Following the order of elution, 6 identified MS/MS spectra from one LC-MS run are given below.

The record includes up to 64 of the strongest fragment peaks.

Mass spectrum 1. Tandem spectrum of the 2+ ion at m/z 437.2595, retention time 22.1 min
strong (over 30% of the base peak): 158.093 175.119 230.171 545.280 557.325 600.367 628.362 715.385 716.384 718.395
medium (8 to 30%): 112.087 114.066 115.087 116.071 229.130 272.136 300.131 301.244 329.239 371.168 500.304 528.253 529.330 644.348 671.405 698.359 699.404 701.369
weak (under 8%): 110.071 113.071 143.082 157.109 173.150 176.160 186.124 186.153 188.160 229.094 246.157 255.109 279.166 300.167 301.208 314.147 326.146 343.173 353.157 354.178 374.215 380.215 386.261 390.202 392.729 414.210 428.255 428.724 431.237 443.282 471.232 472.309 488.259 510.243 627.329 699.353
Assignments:
  175.12 y1 +R
  246.16 y2 +A
  374.22 y4 +GA
  431.24 y5 +G
  488.26 y6 +G
  545.28 y7 +G
  329.24 b1 +[TMT6plex]-V
  386.26 b2 +G
  443.28 b3 +G
  500.30 b4 +G
  557.33 b5 +G
  628.36 b6 +A
  699.40 b7 +A
  157.11 y1-H2O
  158.09 y1-NH3
  229.13 y2-NH3
  300.17 y3-NH3
  414.21 y5-NH3
  471.23 y6-NH3
  528.25 y7-NH3
  301.24 a1
  472.31 a4
  529.33 a5
  600.37 a6
  671.41 a7
  428.26 precursor-H2O(2+)
  115.09 internal AA-CO
  143.08 internal AA
  229.09 internal GGGG
  112.09 imm(R-NH3)
  230.17 intact tag
Candidate sequences:
- [TMT6plex]-VGGGGAAR (confident)
Precursor error: +1.5 ppm
Intensity explained: 64%
Backbone bonds with an ion: 7 of 7
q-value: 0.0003
From protein: Small ribosomal subunit protein uS7 (RPS5, P26783)
Taxon: Saccharomyces cerevisiae
Precursor neutral mass: 872.504 Da

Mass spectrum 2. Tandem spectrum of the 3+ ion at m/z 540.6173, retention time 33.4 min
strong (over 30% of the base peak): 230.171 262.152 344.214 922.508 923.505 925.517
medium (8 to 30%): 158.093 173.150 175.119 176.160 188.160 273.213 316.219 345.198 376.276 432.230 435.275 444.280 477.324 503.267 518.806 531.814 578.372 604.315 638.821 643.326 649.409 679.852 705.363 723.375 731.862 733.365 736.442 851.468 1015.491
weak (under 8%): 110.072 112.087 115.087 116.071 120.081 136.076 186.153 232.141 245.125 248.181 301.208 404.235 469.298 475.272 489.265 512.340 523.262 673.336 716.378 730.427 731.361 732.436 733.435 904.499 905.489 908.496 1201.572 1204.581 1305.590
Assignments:
  175.12 y1 +R
  262.15 y2 +S
  489.27 y6(2+)
  638.82 y9(2+) +PSD
  344.21 b1 +[TMT6plex]-N
  643.33 b4 +PSD
  679.85 b8(2+)
  723.38 b9(2+) +S
  158.09 y1-NH3
  245.13 y2-NH3
  316.22 a1
  716.38 internal DEK[TMT6plex]N
  112.09 imm(R-NH3)
  230.17 intact tag
Candidate sequences:
- [TMT6plex]-NPSDEK[TMT6plex]NDSR (probable)
Precursor error: -1.0 ppm
Intensity explained: 38%
Backbone bonds with an ion: 4 of 9
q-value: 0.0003
Precursor neutral mass: 1618.830 Da

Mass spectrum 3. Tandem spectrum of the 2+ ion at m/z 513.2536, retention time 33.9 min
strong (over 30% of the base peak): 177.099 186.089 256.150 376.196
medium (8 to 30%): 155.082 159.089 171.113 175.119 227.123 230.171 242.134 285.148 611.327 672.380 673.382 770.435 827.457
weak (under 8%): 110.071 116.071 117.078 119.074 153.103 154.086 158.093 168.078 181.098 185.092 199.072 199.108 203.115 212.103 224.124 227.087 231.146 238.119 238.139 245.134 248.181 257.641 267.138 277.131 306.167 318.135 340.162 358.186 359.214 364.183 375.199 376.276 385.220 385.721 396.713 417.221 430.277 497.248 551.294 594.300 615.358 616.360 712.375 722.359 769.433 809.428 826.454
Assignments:
  175.12 y1 +R
  417.22 y4 +GGQ
  257.64 y5(2+) +P
  611.33 y6 +P
  306.17 y6(2+)
  712.38 y7 +T
  809.43 y8 +P
  158.09 y1-NH3
  497.25 y5-NH3
  594.30 y6-NH3
  199.07 b2-H2O
Candidate sequences:
- [Acetyl]-SSPTPPGGQR (probable)
Precursor error: -1.1 ppm
Intensity explained: 9%
Backbone bonds with an ion: 6 of 9
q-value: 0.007
From protein: Protein transport protein SBH1 (SBH1, P52870)
Taxon: Saccharomyces cerevisiae
Precursor neutral mass: 1024.493 Da

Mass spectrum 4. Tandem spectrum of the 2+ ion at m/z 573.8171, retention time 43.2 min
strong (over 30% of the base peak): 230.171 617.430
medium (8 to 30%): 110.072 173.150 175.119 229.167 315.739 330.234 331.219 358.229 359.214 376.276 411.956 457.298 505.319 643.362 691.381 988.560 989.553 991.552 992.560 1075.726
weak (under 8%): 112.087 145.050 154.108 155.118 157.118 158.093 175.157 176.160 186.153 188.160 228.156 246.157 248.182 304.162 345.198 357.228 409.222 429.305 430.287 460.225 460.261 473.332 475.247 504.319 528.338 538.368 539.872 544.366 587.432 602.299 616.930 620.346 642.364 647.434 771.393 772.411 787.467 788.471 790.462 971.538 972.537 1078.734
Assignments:
  175.12 y1 +R
  304.16 y2 +E
  331.22 b1 +[TMT6plex]-T
  430.29 b2 +V
  158.09 y1-NH3
  112.09 imm(R-NH3)
  230.17 intact tag
Candidate sequences:
- [TMT6plex]-TVINGEER (probable)
Precursor error: -4.1 ppm
Intensity explained: 23%
Backbone bonds with an ion: 4 of 7
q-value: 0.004
From protein: Acetyl-CoA carboxylase (ACC1, Q00955)
Taxon: Saccharomyces cerevisiae
Precursor neutral mass: 1145.620 Da

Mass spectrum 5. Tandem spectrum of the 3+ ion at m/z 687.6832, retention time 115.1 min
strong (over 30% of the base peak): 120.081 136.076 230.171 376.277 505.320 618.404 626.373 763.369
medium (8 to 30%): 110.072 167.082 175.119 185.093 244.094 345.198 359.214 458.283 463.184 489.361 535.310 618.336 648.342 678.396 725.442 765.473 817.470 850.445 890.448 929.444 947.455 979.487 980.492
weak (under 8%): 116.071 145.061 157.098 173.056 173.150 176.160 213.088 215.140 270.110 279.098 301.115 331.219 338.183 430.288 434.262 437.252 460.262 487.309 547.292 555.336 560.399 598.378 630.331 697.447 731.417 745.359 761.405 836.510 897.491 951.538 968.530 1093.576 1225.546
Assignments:
  376.28 y1 +K[TMT6plex]
  505.32 y2 +E
  618.40 y3 +L
  765.47 y4 +F
  836.51 y5 +A
  951.54 y6 +D
  359.21 b1 +[TMT6plex]-E
  460.26 b2 +T
  547.29 b3 +S
  648.34 b4 +T
  763.37 b5 +D
  947.46 b7 +PS
  1225.55 b9 +YD
  487.31 y2-H2O
  630.33 b4-H2O
  745.36 b5-H2O
  929.44 b7-H2O
  331.22 a1
  157.10 internal PS-CO
  167.08 internal PS-H2O
  185.09 internal PS
  213.09 internal DP
  279.10 internal YD
  463.18 internal DPSY
  120.08 imm(F)
  136.08 imm(Y)
  230.17 intact tag
Candidate sequences:
- [TMT6plex]-ETSTDPSYDAFLEK[TMT6plex] (confident)
Precursor error: -3.8 ppm
Intensity explained: 61%
Backbone bonds with an ion: 12 of 13
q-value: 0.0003
From protein: Cofilin (COF1, Q03048)
Taxon: Saccharomyces cerevisiae
Precursor neutral mass: 2060.028 Da
Further peaks fit a co-eluting peptide: [TMT6plex]-GFTPEEPDGLNNALK[TMT6plex], charge 3, m/z 687.37; its peaks: b2 434.26, y2 489.36, b3 535.31, y3 560.40, b5 761.41, b6 890.45

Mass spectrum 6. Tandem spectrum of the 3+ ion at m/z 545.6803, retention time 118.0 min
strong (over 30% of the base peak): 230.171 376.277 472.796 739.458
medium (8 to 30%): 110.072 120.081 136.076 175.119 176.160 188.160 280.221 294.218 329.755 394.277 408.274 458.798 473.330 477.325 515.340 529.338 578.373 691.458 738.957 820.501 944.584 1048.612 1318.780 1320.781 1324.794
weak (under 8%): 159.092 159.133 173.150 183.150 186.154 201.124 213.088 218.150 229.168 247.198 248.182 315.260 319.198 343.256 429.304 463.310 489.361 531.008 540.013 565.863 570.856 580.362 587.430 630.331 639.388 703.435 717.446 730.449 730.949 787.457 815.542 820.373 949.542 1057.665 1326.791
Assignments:
  376.28 y1 +K[TMT6plex]
  477.33 y2 +T
  578.37 y3 +T
  691.46 y4 +L
  820.50 y5 +E
  949.54 y6 +E
  1048.61 y7 +V
  587.43 b1 +[TMT6plex]-K[TMT6plex]
  294.22 b1(2+)
  815.54 b3 +VE
  408.27 b3(2+)
  944.58 b4 +E
  472.80 b4(2+)
  1057.67 b5 +L
  529.34 b5(2+)
  570.86 b6-H2O(2+)
  540.01 precursor-NH3(3+)
  230.17 intact tag
Candidate sequences:
- [TMT6plex]-K[TMT6plex]VEELTTK[TMT6plex] (confident)
Precursor error: -2.0 ppm
Intensity explained: 43%
Backbone bonds with an ion: 7 of 7
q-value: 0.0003
From protein: ATP-dependent RNA helicase eIF4A (TIF1, P10081)
Taxon: Saccharomyces cerevisiae
Precursor neutral mass: 1634.019 Da

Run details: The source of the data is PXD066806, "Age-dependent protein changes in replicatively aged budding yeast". organism=Saccharomyces cerevisiae. Nuclei isolated with a kit, bead-beaten in urea buffer, reduced, alkylated, methanol/chloroform precipitated, trypsin digested, C18 desalted, TMT labelled and pooled; nano C18 LC, 2 h gradient, Q Exactive HF-X, HCD MS2. Conditions of this sample: strain: BY4743 (diploid); material: isolated nuclei. For digestion, trypsin was used.